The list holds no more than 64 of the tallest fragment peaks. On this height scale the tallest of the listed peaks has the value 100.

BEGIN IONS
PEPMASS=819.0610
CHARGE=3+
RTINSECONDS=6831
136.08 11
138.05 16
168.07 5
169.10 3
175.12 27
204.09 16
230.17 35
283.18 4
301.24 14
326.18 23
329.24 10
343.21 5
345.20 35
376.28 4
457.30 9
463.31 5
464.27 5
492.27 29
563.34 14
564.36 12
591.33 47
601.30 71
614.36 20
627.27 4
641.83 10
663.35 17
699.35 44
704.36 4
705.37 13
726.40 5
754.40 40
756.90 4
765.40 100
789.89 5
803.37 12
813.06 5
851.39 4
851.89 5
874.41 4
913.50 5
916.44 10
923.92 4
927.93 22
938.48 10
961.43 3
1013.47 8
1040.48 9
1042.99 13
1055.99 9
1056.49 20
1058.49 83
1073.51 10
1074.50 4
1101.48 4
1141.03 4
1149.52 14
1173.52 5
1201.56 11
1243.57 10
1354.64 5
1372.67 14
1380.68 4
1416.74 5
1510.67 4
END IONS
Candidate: [+229.1629]-DFVYPSSTRDPSASN[+0.9840]GGGSPAR (confidence 99%)
Modifications: a TMT 6/10/11-plex tag on the N-terminus and deamidation on N15; Formula: C101[13C]4H160N29[15N]O38; Precursor error: -0.1 ppm; Explained intensity: 62%; Bonds covered: 14 of 21; Source protein: Vinexin (SORBS3, O60504); Residues: 355-376
Fragment assignments: 136.08 (imm(Y)); 169.10 (internal PA); 175.12 (y1); 230.17 (tag ion); 326.18 (y3-NH3); 343.21 (y3); 345.20 (b1); 464.27 (a2); 492.27 (b2); 563.34 (a3); 591.33 (b3); 601.30 (y7); 641.83 (b9(2+)); 699.35 (b10(2+)); 726.40 (a4); 754.40 (b4); 803.37 (y9); 813.06 (precursor-H2O(3+)); 851.39 (y18(2+)); 851.89 (y18(2+)+i); 874.41 (y10); 923.92 (y19-H2O(2+)); 927.93 (b15(2+)); 938.48 (b6); 961.43 (y11); 1013.47 (b18(2+)); 1040.48 (y12-H2O); 1055.99 (y21(2+)); 1056.49 (y21(2+)+i); 1058.49 (y12); 1141.03 (b21(2+)); 1173.52 (y13)

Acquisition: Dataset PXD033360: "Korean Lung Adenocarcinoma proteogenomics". The sample analysed here came from Homo sapiens. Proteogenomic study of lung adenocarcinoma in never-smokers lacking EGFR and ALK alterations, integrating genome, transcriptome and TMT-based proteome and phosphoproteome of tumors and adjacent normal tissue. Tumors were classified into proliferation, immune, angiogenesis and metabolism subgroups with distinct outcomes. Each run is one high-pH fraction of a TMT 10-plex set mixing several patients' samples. Sample conditions: material: lung tissue; clinical group: never-smoker lung adenocarcinoma without EGFR or ALK alteration; extract: tryptic peptides, high-pH reversed-phase fraction, global proteome; fraction: 9. The protease here was trypsin. Data were collected with HCD fragmentation on Q Exactive.